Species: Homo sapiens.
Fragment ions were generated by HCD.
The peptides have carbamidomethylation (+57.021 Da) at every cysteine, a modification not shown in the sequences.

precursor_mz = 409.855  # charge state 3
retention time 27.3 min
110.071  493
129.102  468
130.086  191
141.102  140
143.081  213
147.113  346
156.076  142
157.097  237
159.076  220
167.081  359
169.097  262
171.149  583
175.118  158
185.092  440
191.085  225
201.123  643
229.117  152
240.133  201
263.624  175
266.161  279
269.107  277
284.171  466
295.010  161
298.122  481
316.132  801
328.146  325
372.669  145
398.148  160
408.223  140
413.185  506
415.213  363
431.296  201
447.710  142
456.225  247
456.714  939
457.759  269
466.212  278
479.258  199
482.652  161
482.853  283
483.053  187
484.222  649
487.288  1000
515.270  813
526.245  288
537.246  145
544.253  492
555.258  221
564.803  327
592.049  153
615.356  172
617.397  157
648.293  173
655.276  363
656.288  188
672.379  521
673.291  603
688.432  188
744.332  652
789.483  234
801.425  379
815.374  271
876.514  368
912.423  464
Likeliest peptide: PSMPAAEEMHK, confident, 99%
Chemical formula: C51H82N14O17S2
Calculated mass: 1226.5424 Da
Species: Homo sapiens
Observed mass: 1226.543 Da
Residues the ladder does not order: P1-S2
Ion assignments:
110.071  493 (imm H)
129.102  468 (y1-H2O)
130.086  191 (y1-NH3)
141.102  140 (int. PA-CO)
143.081  213 (int. AA)
147.113  346 (y1)
156.076  142 (?)
157.097  237 (a2)
159.076  220 (?)
167.081  359 (b2-H2O)
169.097  262 (int. PA)
171.149  583 (?)
175.118  158 (?)
185.092  440 (b2)
191.085  225 (?)
201.123  643 (?)
229.117  152 (?)
240.133  201 (int. PAA)
263.624  175 (y4-H2O^2+)
266.161  279 (y2-H2O)
269.107  277 (int. MH)
284.171  466 (y2)
295.010  161 (?)
298.122  481 (b3-H2O)
316.132  801 (b3)
328.146  325 (y5-H2O^2+)
372.669  145 (y6^2+)
398.148  160 (int. EMH)
408.223  140 (?)
413.185  506 (b4)
415.213  363 (y3)
431.296  201 (?)
447.710  142 (y8-H2O^2+)
456.225  247 (a5)
456.714  939 (y8^2+)
457.759  269 (?)
466.212  278 (b5-H2O)
479.258  199 (?)
482.652  161 (?)
482.853  283 (?)
483.053  187 (?)
484.222  649 (b5)
487.288  1000 (?)
515.270  813 (?)
526.245  288 (y4-H2O)
537.246  145 (b6-H2O)
544.253  492 (y4)
555.258  221 (b6)
564.803  327 (?)
592.049  153 (?)
615.356  172 (?)
617.397  157 (?)
648.293  173 (?)
655.276  363 (?)
656.288  188 (?)
672.379  521 (?)
673.291  603 (y5)
688.432  188 (?)
744.332  652 (y6)
789.483  234 (?)
801.425  379 (?)
815.374  271 (y7)
876.514  368 (?)
912.423  464 (y8)